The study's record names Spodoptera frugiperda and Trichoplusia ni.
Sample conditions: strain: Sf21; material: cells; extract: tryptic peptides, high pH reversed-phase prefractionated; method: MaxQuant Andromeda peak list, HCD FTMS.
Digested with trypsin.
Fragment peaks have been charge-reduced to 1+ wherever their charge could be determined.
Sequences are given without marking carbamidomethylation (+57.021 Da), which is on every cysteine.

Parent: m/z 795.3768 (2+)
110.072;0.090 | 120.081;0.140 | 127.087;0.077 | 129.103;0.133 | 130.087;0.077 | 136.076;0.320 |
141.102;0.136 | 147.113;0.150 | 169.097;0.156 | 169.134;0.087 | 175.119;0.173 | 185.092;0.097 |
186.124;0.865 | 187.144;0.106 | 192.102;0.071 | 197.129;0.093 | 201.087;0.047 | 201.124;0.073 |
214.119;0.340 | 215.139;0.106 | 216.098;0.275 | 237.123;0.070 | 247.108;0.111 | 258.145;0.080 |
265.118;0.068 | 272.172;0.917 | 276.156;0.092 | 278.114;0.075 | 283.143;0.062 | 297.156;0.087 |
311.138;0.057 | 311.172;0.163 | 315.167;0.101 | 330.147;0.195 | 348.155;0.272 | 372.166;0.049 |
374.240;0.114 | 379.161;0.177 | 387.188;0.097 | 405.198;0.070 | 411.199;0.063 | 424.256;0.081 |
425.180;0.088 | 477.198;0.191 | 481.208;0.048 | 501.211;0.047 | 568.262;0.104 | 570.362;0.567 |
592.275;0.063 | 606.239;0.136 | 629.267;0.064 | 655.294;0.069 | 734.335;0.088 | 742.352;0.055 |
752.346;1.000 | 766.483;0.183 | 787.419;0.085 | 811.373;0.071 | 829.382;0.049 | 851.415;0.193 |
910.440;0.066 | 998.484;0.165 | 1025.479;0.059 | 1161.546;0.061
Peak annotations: y(6) 752.346 | a(2) 186.124 | b(2) 214.119 | imm. Y 136.076 | int(TN) 216.098 | int(PSY) 348.155 | int(PSY-H2O) 330.147 | y(7) 851.415 | int(PSYE) 477.198 | int(TNY) 379.161 | y(8) 998.484 | y(1) 147.113 | imm. F 120.081 | int(PSYEE) 606.239 | y(1)-H2O 129.103 | y(4) 568.262 | b(3) 315.167 | y(3)-H2O 387.188 | int(PS) 185.092 | int(VP) 197.129 | y(2) 276.156 | y(6)-H2O 734.335 | int(NYF) 425.180 | int(VP-CO) 169.134 | b(3)-H2O 297.156 | y(2)-H2O 258.145 | y(1)-NH3 130.087 | int(NY) 278.114 | int(VT) 201.124 | y(3) 405.198 | y(5) 655.294 | b(5) 592.275 | b(4)-H2O 411.199 | int(YF-CO) 283.143 | y(9) 1161.546 | int(YF) 311.138
Call: NVTNYFVPSYEEK (confidence 99%)
Calculated mass: 1588.7409 Da
Precursor mass error: -1.2 ppm
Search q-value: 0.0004
Measured neutral mass: 1588.739 Da
Order taken from the database: N1-V2